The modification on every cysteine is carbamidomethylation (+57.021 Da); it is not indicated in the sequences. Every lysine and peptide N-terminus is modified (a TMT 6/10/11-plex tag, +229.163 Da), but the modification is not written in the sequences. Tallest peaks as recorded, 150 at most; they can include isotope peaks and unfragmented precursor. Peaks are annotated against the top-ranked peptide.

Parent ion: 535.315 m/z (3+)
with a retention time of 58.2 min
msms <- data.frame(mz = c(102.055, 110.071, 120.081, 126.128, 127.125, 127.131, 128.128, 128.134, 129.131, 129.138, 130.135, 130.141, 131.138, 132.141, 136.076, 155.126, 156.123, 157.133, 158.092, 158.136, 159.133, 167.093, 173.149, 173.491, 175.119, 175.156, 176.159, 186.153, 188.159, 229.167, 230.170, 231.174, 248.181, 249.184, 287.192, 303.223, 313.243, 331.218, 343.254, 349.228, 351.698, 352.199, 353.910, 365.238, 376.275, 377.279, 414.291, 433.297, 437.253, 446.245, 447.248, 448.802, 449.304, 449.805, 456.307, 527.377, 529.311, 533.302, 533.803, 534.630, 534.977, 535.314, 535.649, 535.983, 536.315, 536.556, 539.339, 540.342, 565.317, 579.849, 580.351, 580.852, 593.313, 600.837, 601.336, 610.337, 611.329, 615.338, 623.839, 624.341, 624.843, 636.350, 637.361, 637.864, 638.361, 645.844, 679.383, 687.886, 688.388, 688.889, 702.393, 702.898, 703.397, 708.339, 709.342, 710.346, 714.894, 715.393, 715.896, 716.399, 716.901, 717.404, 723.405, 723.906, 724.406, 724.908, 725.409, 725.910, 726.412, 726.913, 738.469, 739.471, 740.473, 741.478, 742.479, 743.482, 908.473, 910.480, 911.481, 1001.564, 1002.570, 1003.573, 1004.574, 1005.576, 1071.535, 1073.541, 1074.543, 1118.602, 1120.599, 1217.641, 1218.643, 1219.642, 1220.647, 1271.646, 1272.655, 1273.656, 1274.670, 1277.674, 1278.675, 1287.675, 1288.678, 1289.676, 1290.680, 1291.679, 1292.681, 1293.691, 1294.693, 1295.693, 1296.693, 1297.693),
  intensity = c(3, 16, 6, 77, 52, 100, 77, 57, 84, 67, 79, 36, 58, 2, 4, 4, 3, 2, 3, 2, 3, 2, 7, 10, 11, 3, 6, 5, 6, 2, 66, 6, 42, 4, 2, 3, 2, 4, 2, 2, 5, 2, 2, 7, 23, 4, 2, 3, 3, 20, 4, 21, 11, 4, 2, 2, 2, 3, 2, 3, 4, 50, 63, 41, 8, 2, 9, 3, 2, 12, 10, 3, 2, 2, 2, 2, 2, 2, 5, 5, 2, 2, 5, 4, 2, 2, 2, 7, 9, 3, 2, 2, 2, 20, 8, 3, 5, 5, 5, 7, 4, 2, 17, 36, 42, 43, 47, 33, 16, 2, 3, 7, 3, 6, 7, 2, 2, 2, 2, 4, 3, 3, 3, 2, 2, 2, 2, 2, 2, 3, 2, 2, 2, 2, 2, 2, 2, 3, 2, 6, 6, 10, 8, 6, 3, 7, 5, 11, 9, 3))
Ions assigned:
  376.275 y1 +K
  539.339 y2 +Y
  448.802 y3 2+ +K
  579.849 y5 2+ +FD
  637.361 y6 2+ +D
  331.218 b1 +T
  446.245 b2 +D
  593.313 b3 +F
  708.339 b4 +D
  533.302 b5 2+ +K
  303.223 a1
  565.317 a3
  529.311 prec-H2O 3+
  535.314 prec 3+
  120.081 imm F
  136.076 imm Y
  230.170 tag ion
  126.128 reporter
  127.125 reporter
  127.131 reporter
  128.128 reporter
  128.134 reporter
  129.131 reporter
  129.138 reporter
  130.135 reporter
  130.141 reporter
  131.138 reporter
  132.141 reporter M+1
  231.174 tag ion M+1
  377.279 y1 M+1
  447.248 b2 M+1
  449.304 y3 2+ M+1
  449.805 y3 2+ M+2
  533.803 b5 2+ M+1
  535.649 prec 3+ M+1
  535.983 prec 3+ M+2
  536.315 prec 3+ M+3
  540.342 y2 M+1
  580.351 y5 2+ M+1
  580.852 y5 2+ M+2
  637.864 y6 2+ M+1
  638.361 y6 2+ M+2
  709.342 b4 M+1
  710.346 b4 M+2
Best match: TDFDKYK (confidence 99%)
PTMs: only the fixed ones
Molecular formula: C66[13C]12H121N12[15N]3O20
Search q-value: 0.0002
Observed mass: 1602.923 Da
Order not fixed by the main ion series: none

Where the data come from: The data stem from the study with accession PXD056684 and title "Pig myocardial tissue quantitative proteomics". Organism: Sus scrofa domesticus. Sample conditions: strain: Large White; material: myocardial tissue. The proteins underwent trypsin digestion. MS/MS on Orbitrap Fusion, fragmentation by HCD.